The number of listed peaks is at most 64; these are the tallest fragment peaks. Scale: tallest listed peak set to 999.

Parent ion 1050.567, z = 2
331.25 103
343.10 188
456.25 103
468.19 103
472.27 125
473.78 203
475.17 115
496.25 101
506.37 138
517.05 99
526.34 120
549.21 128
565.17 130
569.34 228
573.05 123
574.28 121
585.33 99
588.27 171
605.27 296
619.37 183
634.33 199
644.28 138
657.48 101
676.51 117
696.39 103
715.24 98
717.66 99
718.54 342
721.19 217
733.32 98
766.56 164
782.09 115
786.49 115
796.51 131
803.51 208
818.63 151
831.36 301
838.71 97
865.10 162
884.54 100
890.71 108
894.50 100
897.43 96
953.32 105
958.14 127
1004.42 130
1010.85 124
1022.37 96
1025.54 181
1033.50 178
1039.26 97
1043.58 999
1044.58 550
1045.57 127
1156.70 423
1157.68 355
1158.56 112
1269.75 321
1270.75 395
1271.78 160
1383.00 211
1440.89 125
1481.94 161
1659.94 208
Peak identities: b4 = 343.10, b5 = 472.27, y4 = 475.17, y5 = 588.27, b6 = 619.37, y6 = 717.66, b7 = 718.54, a8 = 803.51, y7 = 818.63, b8 = 831.36, y9-H2O = 1025.54, y9 = 1043.58, y9 isotope = 1044.58, y10 = 1156.70, y10 isotope = 1157.68, y11 = 1269.75, y12 = 1383.00, y13 = 1481.94
Best hit: IGGDEFVILLPQTEIQEAK
Estimated probability: 99%
Could also be: none in contention
Theoretical neutral mass: 2099.1150 Da
Intensity explained: 45%
Backbone bonds with an ion: 11 of 18
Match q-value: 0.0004
Residues whose order the peaks leave open: I1-D4, P11-Q12, Q16-K19

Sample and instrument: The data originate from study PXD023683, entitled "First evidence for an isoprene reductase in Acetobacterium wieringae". The sample: organism: enrichment culture (Acetobacterium wieringae and Comamonas sp.); material: cells; medium: H2/bicarbonate minimal medium; treatment: no isoprene; time: 10 days. For digestion, trypsin was used. The mass spectrometer used was Orbitrap Fusion Lumos, with HCD as the fragmentation method. Fragment masses are of low resolution, good to about 0.5 m/z.